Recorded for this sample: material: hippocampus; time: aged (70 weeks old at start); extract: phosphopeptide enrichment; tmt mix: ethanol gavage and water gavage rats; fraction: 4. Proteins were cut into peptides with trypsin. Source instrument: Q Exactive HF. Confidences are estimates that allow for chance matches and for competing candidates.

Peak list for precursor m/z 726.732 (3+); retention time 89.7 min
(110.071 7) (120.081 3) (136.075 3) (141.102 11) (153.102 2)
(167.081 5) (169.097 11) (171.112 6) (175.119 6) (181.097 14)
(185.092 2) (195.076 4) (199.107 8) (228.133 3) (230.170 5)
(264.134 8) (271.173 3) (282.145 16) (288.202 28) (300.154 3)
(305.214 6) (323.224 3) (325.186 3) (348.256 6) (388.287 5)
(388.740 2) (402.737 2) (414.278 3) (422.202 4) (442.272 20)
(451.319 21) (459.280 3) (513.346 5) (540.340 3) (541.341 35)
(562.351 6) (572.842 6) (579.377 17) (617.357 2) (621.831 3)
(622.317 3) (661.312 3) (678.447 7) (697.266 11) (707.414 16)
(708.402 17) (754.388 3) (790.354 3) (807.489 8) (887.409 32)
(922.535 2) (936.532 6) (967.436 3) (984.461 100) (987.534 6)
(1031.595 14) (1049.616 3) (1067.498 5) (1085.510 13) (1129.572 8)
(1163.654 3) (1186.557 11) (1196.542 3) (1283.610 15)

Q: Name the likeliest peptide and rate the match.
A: [TMTpro]-HVPS[Phospho]PLNLEEVQK[TMTpro]
Match probability: 99%

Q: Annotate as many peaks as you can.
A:
| m/z | ion |
|---|---|
| 110.071 | Imm-H |
| 271.173 | b(2)^2+ |
| 305.214 | whole tag |
| 325.186 | internal PLN |
| 402.737 | b(5)-H3PO4^2+ |
| 414.278 | a(1) |
| 442.272 | b(1) |
| 451.319 | y(1) |
| 459.280 | b(6)-H3PO4^2+ |
| 513.346 | a(2) |
| 541.341 | b(2) |
| 562.351 | y(2)-NH3 |
| 572.842 | b(8)-H3PO4^2+ |
| 579.377 | y(2) |
| 621.831 | b(8)^2+ |
| 678.447 | y(3) |
| 707.414 | b(4)-H3PO4 |
| 807.489 | y(4) |
| 936.532 | y(5) |
| 1031.595 | b(7)-H3PO4 |
| 1049.616 | y(6) |
| 1129.572 | b(7) |
| 1163.654 | y(7) |